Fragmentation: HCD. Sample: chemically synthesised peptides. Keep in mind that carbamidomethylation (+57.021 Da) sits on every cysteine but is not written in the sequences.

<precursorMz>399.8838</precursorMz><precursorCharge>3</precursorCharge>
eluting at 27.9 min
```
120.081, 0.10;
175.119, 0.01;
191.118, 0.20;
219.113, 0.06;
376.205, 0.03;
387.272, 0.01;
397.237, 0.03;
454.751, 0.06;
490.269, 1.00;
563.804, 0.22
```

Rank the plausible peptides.
AFADRSYLVR
P(correct): 0.99

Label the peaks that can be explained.
F immonium (120.081), y1 (175.119), a2 (191.118), b2 (219.113), y9+++ (376.205), y3 (387.272), y6++ (397.237), y7++ (454.751), y8++ (490.269), y9++ (563.804)